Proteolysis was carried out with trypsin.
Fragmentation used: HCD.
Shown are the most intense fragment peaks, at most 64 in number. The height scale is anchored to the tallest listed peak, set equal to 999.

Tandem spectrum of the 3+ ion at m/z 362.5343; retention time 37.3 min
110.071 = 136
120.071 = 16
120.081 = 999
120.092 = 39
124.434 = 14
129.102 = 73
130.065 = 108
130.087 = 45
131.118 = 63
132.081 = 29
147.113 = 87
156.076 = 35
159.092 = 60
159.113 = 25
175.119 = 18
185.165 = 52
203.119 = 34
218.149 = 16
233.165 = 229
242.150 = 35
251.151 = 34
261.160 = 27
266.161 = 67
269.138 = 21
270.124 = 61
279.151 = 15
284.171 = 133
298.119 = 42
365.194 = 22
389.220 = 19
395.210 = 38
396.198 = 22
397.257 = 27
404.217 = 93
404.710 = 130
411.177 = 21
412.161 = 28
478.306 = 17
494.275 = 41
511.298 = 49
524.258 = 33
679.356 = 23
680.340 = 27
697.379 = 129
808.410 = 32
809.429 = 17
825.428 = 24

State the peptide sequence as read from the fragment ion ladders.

The neutral mass calculated from the precursor m/z 362.5343 and charge 3+ is 1084.581 Da.

In the y series, reading runs from the C-terminus and begins at water plus a proton (19.018):
y1 147.113: +128.095 = K
y2 284.171: +137.058 = H
y3 397.257: +113.086 = L/I
y4 511.298: +114.041 = N
y5 697.379: +186.081 = W
y6 825.428: +128.049 = Q
The whole peptide (MH+) lies 260.16 above the last y ion, matching possibly F + L/I (order not shown)

b fragments, read from the N-terminus, starting with one proton (1.007):
b2 261.160: +260.153 = possibly F + L/I (order not shown)
b3 389.220: +128.060 = Q

That gives <260.153>QWNLHK; these steps do not settle the rest. Read L as L or I.

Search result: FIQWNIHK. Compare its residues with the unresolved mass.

FI weighs 260.152, for the gap of 260.153.
Peptide mass: 1084.582 Da (calculated).

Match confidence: 0.99
Fragment matches: immonium H (110.071), immonium F (120.081), y1-H2O (129.102), y1-NH3 (130.087), y1 (147.113), immonium W (159.092), a2 (233.165), int IQ (242.150), int IH (251.151), b2 (261.160), y2-H2O (266.161), y2 (284.171), int NIH (365.194), b3 (389.220), y3 (397.257), y6-NH3++ (404.710), y4-NH3 (494.275), y4 (511.298), y5 (697.379), y6-NH3 (808.410), y6 (825.428)